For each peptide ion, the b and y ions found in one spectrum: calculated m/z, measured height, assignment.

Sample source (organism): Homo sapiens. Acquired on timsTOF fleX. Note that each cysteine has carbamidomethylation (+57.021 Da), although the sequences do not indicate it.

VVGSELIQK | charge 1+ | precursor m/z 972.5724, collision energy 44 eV
[343.198, 0.87] = b4
[388.255, 0.61] = y3
[501.340, 1.00] = y4
[585.324, 0.65] = b6
[698.408, 0.60] = b7
[717.414, 0.66] = y6
[774.436, 0.30] = y7
[826.467, 0.63] = b8
[873.504, 0.58] = y8

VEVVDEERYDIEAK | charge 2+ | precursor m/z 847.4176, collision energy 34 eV
[229.118, 1.00] = b2
[460.277, 0.54] = y4
[542.282, 0.80] = b5
[575.304, 0.62] = y5
[800.367, 0.44] = b7
[894.468, 0.26] = y7
[1023.511, 0.86] = y8
[1234.559, 0.57] = b10
[1267.580, 0.70] = y10
[1347.643, 0.10] = b11
[1547.722, 0.61] = b13

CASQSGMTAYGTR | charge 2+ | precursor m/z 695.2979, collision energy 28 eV
[232.075, 0.41] = b2
[276.167, 0.24] = y2
[319.107, 0.33] = b3
[333.188, 0.46] = y3
[447.166, 0.40] = b4
[496.251, 0.42] = y4
[534.198, 0.41] = b5
[567.289, 0.36] = y5
[591.219, 0.55] = b6
[668.336, 0.58] = y6
[722.260, 0.26] = b7
[799.377, 0.05] = y7
[823.307, 0.13] = b8
[856.398, 1.00] = y8
[894.344, 0.05] = b9
[943.430, 0.71] = y9
[1057.408, 0.09] = b10
[1071.489, 0.19] = y10
[1158.521, 0.22] = y11

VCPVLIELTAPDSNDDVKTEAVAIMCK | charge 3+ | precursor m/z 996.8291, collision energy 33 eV
[260.106, 0.66] = b2
[569.312, 0.53] = b5
[811.438, 0.24] = b7
[921.453, 0.33] = y8
[946.940, 0.90] = y17++
[982.459, 1.00] = y18++
[1025.570, 0.09] = b9
[1089.525, 0.80] = y20++
[1154.046, 0.78] = y21++
[1210.588, 0.90] = y22++
[1365.190, 0.92] = y25++